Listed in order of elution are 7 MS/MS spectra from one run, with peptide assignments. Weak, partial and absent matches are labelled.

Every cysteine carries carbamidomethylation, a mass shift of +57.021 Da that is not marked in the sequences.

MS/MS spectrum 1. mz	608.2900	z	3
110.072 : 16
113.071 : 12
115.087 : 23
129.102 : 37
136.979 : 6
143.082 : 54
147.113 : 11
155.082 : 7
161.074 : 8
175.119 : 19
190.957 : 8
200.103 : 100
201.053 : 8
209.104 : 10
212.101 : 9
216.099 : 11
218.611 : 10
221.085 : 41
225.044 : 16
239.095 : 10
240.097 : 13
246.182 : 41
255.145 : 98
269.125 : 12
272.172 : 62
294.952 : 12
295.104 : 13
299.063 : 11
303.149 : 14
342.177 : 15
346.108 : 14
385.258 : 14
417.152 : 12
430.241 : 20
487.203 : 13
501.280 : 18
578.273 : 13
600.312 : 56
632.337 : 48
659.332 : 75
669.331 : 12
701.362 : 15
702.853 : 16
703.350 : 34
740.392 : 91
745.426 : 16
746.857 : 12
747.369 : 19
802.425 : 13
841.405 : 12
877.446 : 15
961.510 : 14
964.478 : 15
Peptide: AAGMSSPGAQSHPEELPR via the M+1 peak (probable, 90%)
Protein: Unconventional myosin-IXb (MYO9B, Q13459)
Annotation:
175.119  y1
272.172  y2
385.258  y3
740.392  y6
877.446  y7
964.478  y8
659.332  y12^2
702.853  y13^2
143.082  b2
200.103  b3
255.145  y2-NH3
487.203  b6-H2O
115.087  a2
155.082  int(PG)
216.099  int(QS)
110.072  imm(H)
703.350  y13^2 13C

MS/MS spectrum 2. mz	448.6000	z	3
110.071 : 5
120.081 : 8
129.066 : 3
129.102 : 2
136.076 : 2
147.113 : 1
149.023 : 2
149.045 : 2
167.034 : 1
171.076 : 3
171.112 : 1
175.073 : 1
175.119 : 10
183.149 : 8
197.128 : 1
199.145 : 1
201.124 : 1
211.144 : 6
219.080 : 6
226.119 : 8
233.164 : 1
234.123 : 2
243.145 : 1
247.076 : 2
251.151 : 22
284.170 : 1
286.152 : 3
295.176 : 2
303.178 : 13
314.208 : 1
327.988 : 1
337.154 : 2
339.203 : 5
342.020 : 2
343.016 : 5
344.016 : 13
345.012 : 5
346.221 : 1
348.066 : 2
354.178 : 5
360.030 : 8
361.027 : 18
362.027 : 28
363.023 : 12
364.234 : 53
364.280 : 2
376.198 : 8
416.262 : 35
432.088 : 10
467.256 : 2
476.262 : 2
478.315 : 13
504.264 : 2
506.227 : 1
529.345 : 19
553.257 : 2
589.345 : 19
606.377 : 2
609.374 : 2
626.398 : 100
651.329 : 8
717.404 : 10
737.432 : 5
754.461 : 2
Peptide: LHLPQQPLLQR via the M+1 peak (probable, 90%)
Protein: E3 ubiquitin-protein ligase TRIM41 (TRIM41, Q8WV44)
Annotation:
175.119  y1
303.178  y2
416.262  y3
529.345  y4
626.398  y5
754.461  y6
251.151  b2
364.234  b3
589.345  b5
295.176  b5^2
717.404  b6
286.152  y2-NH3
609.374  y5-NH3
737.432  y6-NH3
346.221  b3-H2O
183.149  int(LP-CO)
211.144  int(LP)
226.119  int(PQ)
339.203  int(LPQ)
354.178  int(PQQ)
476.262  int(HLPQ)
110.071  imm(H)

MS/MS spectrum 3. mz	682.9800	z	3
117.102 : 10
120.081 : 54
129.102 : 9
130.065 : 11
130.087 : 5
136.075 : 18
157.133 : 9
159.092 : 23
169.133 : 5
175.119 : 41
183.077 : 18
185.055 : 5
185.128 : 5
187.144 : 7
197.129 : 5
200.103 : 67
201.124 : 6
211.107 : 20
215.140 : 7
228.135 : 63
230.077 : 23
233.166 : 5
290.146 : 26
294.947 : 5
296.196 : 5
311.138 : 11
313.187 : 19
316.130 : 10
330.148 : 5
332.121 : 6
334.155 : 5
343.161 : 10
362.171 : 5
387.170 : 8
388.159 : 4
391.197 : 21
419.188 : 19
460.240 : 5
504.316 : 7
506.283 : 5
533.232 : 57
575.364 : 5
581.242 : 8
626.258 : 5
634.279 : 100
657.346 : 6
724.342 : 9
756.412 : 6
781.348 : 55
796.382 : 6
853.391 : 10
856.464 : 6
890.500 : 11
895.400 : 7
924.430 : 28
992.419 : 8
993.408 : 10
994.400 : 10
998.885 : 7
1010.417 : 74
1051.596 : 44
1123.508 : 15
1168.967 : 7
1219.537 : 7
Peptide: VQYFWEALN(deam)NFTNEDR (probable, 85%); or VQYFWEALNN(deam)FTNEDR (outside chance, 15%)
Protein: E3 ubiquitin-protein ligase HECTD3 (HECTD3, Q5T447)
Annotation (best match):
175.119  y1
290.146  y2
419.188  y3
533.232  y4
634.279  y5
781.348  y6
895.400  y7
1010.417  y8
1123.508  y9
228.135  b2
391.197  b3
724.342  b5
853.391  b6
924.430  b7
992.419  y8-H2O
211.107  b2-NH3
157.133  int(AL-CO)
185.128  int(AL)
230.077  int(N(deam)N)
311.138  int(YF)
316.130  int(WE)
334.155  int(FW)
343.161  int(LN(deam)N)
387.170  int(WEA)
626.258  int(YFWE)
120.081  imm(F)
136.075  imm(Y)
159.092  imm(W)

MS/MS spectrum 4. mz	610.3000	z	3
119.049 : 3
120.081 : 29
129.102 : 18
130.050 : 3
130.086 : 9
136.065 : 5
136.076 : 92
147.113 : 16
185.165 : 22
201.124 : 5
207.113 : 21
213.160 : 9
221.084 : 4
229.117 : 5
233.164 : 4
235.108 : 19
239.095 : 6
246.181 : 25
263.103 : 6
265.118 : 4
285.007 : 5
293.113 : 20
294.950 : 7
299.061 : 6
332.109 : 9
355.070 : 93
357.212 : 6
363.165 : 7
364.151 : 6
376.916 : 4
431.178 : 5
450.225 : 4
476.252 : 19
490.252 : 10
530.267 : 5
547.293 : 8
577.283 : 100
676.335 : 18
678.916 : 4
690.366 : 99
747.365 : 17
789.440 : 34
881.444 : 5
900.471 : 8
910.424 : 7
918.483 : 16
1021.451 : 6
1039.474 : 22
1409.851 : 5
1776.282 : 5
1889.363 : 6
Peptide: FSQLAEAYEVLSDEVK via the M+1 peak (probable, 90%)
Protein: DnaJ homolog subfamily A member 3, mitochondrial (DNAJA3, Q96EY1)
Annotation:
147.113  y1
246.181  y2
490.252  y4
577.283  y5
690.366  y6
789.440  y7
918.483  y8
235.108  b2
363.165  b3
476.252  b4
547.293  b5
676.335  b6
747.365  b7
910.424  b8
1039.474  b9
129.102  y1-H2O
130.086  y1-NH3
357.212  y3-H2O
900.471  y8-H2O
530.267  b5-NH3
1021.451  b9-H2O
207.113  a2
185.165  int(VL-CO)
201.124  int(LS)
213.160  int(VL)
229.117  int(EV)
265.118  int(YE-CO)
293.113  int(YE)
332.109  int(SDE)
364.151  int(EAY)
431.178  int(SDEV)
120.081  imm(F)
136.076  imm(Y)

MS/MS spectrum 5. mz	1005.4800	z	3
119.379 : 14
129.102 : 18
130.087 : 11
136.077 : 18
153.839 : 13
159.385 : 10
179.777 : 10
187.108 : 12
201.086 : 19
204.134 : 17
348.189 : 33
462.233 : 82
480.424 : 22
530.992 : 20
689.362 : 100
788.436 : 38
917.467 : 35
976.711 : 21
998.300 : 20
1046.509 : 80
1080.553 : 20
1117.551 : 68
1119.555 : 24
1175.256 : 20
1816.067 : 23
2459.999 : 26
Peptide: PVAHIDQFTADMLGSAELAEEVNLNGSGK via the M+1 peak (favoured, 75%); or PVAHIDQ(deam)FTADMLGSAELAEEVNLNGSGK (outside chance, 10%)
Protein: T-complex protein 1 subunit delta (CCT4, P50991)
Annotation (best match):
204.134  y2
348.189  y4
462.233  y5
689.362  y7
788.436  y8
917.467  y9
1046.509  y10
1117.551  y11
1080.553  b10
129.102  y1-H2O
130.087  y1-NH3
187.108  y2-NH3
201.086  int(AE)

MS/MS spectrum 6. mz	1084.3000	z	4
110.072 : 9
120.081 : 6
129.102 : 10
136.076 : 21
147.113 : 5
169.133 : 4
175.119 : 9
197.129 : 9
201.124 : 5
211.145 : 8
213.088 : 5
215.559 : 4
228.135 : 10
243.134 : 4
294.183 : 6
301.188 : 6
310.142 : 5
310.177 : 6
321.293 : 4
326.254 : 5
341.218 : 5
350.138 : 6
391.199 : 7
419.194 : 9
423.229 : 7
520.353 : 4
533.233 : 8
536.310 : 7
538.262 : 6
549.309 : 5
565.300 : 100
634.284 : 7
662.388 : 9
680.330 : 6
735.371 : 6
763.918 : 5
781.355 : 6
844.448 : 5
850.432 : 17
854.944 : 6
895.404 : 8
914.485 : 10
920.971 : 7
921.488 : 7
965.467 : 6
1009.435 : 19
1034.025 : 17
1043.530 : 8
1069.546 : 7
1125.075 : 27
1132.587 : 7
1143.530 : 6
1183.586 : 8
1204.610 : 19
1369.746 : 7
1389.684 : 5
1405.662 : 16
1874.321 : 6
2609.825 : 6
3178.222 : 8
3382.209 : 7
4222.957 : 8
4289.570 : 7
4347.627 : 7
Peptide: EPILNIHDLTQIHSDMN(deam)LPVPDPILLTNSHDGLDGPTYK (uncertain, 40%); or EPILNIHDLTQIHSDMNLPVPDPILLTNSHDGLDGPTYK via the M+1 peak (outside chance, 15%)
Annotation (best match):
147.113  y1
310.177  y2
565.300  y5
680.330  y6
850.432  y8
965.467  y9
920.971  y17^2
1125.075  y21^2
1405.662  y26^2
1043.530  b18^2
129.102  y1-H2O
549.309  b5-H2O
662.388  b6-H2O
914.485  b8-H2O
1369.746  b12-H2O
854.944  b15-H2O^2
1132.587  b20-H2O^2
169.133  int(PV-CO)
197.129  int(PV)
211.145  int(PI)
213.088  int(PD)
228.135  int(LN)
294.183  int(PVP)
310.142  int(PDP)
341.218  int(ILN)
419.194  int(GPTY)
536.310  int(PDPIL)
110.072  imm(H)
136.076  imm(Y)

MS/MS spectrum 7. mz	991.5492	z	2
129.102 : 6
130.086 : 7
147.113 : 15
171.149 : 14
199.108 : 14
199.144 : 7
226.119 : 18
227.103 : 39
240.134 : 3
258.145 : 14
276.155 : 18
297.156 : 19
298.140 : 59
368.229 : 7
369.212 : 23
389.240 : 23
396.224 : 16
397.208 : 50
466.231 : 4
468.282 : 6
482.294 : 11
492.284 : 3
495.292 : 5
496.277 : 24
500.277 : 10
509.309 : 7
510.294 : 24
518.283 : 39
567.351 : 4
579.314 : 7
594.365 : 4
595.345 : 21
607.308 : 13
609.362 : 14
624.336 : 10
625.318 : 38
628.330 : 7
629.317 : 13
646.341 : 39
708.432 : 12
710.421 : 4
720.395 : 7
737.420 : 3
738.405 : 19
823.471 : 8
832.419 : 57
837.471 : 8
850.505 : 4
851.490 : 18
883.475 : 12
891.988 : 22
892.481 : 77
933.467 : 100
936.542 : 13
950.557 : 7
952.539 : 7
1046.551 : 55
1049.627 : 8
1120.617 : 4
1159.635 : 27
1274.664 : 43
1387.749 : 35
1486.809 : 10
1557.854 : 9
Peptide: VVPQ(deam)AVLDLLTWQELEK (secure, 99%)
Protein: E3 ubiquitin-protein ligase HECTD3 (HECTD3, Q5T447)
Annotation:
147.113  y1
276.155  y2
389.240  y3
518.283  y4
646.341  y5
832.419  y6
933.467  y7
1046.551  y8
1159.635  y9
1274.664  y10
1387.749  y11
1486.809  y12
1557.854  y13
892.481  y15^2
199.144  b2
496.277  b5
595.345  b6
708.432  b7
936.542  b9
1049.627  b10
129.102  y1-H2O
130.086  y1-NH3
258.145  y2-H2O
500.277  y4-H2O
628.330  y5-H2O
629.317  y5-NH3
883.475  y15-H2O^2
171.149  a2
468.282  a5
567.351  a6
199.108  int(PQ(deam)-CO)
227.103  int(PQ(deam))
298.140  int(PQ(deam)A)
397.208  int(VPQ(deam)A)
510.294  int(PQ(deam)AVL)
625.318  int(PQ(deam)AVLD)

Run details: Sample from Homo sapiens. Digestion of the proteins employed trypsin. Fragmentation was carried out by HCD.